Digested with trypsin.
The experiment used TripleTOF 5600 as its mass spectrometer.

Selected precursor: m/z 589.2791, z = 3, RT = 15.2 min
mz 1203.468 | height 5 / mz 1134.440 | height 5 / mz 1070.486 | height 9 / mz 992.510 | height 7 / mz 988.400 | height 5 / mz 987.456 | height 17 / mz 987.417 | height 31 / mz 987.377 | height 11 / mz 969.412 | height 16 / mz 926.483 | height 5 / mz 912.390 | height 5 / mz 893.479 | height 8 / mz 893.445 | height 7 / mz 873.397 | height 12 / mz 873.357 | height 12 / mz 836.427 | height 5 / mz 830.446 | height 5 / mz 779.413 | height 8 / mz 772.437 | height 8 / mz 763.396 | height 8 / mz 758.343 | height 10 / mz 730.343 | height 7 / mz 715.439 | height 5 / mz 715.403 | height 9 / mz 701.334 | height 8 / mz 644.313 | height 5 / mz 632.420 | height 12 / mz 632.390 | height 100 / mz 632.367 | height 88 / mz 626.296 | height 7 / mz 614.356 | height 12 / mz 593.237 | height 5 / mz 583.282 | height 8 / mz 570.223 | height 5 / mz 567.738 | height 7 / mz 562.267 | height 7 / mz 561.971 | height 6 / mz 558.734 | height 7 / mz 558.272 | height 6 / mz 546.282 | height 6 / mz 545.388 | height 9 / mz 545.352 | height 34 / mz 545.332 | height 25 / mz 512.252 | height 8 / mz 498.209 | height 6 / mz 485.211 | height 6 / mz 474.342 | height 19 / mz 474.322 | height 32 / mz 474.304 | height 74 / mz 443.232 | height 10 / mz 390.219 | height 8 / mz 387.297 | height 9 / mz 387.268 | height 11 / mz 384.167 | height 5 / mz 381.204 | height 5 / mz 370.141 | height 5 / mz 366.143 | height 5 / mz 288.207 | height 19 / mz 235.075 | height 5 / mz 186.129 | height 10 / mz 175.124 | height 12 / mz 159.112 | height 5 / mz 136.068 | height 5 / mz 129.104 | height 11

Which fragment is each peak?
175.124 [y1] | 288.207 [y2] | 387.268 [y3] | 474.304 [y4] | 545.332 [y5] | 632.367 [y6] | 779.413 [y7] | 390.219 [y7^2] | 836.427 [y8] | 893.445 [y9] | 186.129 [b2] | 443.232 [b5] | 644.313 [b8] | 701.334 [b9] | 758.343 [b10] | 873.357 [b11] | 987.417 [b13] | 1134.440 [b14] | 567.738 [b14^2] | 614.356 [y6-18] | 715.403 [y7-64] | 381.204 [y7-18^2] | 772.437 [y8-64] | 512.252 [b6-18] | 626.296 [b8-18] | 912.390 [b12-18] | 969.412 [b13-18] | 485.211 [b13-18^2] | 558.734 [b14-18^2] | 1203.468 [b15-18] | 730.343 [a10] | 583.282 [parent-18^3] | 235.075 [M[Oxidation]S internal]

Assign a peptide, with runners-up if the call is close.
GKEGASGGGGDGGM[Oxidation]SASVIR
Confidence: high
Lower-ranked matches: none